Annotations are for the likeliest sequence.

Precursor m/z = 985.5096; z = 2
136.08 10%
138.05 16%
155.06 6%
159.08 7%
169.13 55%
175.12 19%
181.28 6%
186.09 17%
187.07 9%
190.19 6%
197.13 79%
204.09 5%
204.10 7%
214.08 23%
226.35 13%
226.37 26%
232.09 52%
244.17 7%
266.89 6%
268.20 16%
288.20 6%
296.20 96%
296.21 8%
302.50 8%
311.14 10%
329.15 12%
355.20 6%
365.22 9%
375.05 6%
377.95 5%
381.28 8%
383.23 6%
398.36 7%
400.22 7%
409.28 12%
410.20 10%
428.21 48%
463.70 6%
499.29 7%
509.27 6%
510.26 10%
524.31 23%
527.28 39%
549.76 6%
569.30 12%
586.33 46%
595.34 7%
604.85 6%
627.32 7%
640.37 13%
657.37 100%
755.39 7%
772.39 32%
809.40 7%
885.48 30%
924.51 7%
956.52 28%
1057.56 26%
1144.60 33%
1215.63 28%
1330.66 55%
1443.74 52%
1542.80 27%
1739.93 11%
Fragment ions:
159.08	AS internal
169.13	PV-CO internal
175.12	y1
187.07	DA internal
197.13	PV internal
204.10	a2
214.08	b2-H2O
232.09	b2
288.20	y2
296.20	PVV internal
311.14	b3-H2O
329.15	b3
383.23	SPVV internal
400.22	a4
409.28	PVVI internal
410.20	b4-H2O
428.21	b4
499.29	a5
509.27	b5-H2O
524.31	PVVID internal
527.28	b5
569.30	y5-NH3
586.33	y5
595.34	PVVIDA internal
640.37	b6
657.37	y6
755.39	b7
772.39	y7
885.48	y8
956.52	y9
1057.56	y10
1144.60	y11
1215.63	y12
1330.66	y13
1443.74	y14
1542.80	y15
Plausible peptides:
1. [Carbamidomethyl]-SSPVVIDASTAIDAPSNLR (confidence 70%)
Precursor neutral mass: 1969.005 Da

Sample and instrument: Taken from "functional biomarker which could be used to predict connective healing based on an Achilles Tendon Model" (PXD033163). The specimen is from Homo sapiens. Experimental condition: material: Achilles tendon biopsy; clinical group: acute Achilles tendon rupture; method: C18 nanoLC, Q Exactive HF, data-dependent HCD. Proteins were subjected to digestion with trypsin. Fragmentation was carried out by HCD.